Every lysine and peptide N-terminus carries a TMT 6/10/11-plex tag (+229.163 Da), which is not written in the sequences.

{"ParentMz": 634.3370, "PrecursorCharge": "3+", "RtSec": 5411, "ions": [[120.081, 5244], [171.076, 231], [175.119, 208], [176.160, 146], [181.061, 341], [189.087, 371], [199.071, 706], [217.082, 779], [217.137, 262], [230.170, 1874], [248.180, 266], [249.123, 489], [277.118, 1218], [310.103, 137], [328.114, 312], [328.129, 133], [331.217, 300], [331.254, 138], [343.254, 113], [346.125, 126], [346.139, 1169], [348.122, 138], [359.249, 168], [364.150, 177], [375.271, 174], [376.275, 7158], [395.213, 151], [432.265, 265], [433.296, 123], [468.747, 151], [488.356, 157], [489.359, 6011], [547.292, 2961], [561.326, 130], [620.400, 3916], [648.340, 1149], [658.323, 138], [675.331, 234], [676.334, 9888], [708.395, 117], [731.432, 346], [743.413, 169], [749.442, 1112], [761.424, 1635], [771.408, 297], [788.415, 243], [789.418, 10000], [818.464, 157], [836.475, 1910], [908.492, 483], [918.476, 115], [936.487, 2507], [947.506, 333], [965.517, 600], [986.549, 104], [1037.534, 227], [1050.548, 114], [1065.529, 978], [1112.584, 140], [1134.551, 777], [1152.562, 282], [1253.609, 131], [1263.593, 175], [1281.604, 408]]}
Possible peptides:
#1 TTDEIFESEMLK (99%)
Modifications: only the fixed ones
Chemical formula: C78[13C]8H139N15[15N]2O28S
Theoretical neutral mass: 1899.9905 Da
Precursor error: -0.7 ppm
Share of listed intensity explained: 95%
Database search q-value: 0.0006
Measured neutral mass: 1899.989 Da
Residues the ladder does not order: none
Interpreted peaks: 120.08 -> immonium F, 189.09 -> int TD-CO, 199.07 -> int TD-H2O, 217.08 -> int TD, 230.17 -> whole tag, 249.12 -> int FE-CO, 277.12 -> int FE, 328.11 -> int TDE-H2O, 331.22 -> b1, 346.13 -> int TDE, 346.14 -> int FES-H2O, 348.12 -> int SEM, 359.25 -> y1-NH3, 364.15 -> int FES, 376.28 -> y1, 432.27 -> b2, 489.36 -> y2, 547.29 -> b3, 620.40 -> y3, 648.34 -> a4, 658.32 -> b4-H2O, 676.33 -> b4, 731.43 -> y4-H2O, 749.44 -> y4, 761.42 -> a5, 771.41 -> b5-H2O, 789.42 -> b5, 818.46 -> y5-H2O, 836.48 -> y5, 908.49 -> a6, 918.48 -> b6-H2O, 936.49 -> b6, 947.51 -> y6-H2O, 965.52 -> y6, 1037.53 -> a7, 1065.53 -> b7, 1112.58 -> y7, 1134.55 -> b8-H2O, 1152.56 -> b8, 1253.61 -> a9, 1263.59 -> b9-H2O, 1281.60 -> b9

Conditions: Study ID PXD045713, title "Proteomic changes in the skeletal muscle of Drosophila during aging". The specimen is from Drosophila melanogaster. Experimental condition: run type: fraction series; strain: w1118; material: thorax (skeletal muscle), male; mixed conditions: age 1 week and 8 weeks; fraction: 7. Digestion of the proteins employed trypsin. For these measurements the instrument was Orbitrap Fusion and fragmentation was done by HCD.